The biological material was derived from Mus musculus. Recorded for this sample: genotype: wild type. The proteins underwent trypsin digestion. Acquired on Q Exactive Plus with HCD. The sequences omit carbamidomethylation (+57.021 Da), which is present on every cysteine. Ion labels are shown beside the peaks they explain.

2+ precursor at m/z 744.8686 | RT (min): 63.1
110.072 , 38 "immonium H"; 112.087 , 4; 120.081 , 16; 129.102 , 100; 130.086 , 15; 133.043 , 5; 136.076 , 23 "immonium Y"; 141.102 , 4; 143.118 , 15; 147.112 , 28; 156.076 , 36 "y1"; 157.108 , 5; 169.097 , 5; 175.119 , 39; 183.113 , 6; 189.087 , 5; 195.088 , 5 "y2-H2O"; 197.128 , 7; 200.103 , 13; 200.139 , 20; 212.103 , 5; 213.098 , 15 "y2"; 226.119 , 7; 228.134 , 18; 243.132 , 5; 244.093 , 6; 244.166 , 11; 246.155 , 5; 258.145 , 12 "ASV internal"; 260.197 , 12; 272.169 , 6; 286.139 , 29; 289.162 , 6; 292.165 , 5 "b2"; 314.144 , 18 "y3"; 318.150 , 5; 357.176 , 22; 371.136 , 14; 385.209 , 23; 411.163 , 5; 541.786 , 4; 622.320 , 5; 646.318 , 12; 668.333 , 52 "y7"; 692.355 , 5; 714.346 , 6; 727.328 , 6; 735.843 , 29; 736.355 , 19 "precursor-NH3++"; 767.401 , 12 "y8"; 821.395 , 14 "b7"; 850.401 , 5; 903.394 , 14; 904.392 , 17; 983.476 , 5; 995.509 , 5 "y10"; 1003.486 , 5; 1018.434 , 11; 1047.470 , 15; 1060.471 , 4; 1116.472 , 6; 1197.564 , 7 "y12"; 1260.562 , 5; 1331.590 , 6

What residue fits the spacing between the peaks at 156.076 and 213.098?
The gap amounts to 57.022; the matching residue is glycine (G) at residue mass 57.021.

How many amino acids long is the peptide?
It contains 14 residues.

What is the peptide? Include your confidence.
  KYSDVEVPASVTGH (confidence 99%)

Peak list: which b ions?
b2 and b7.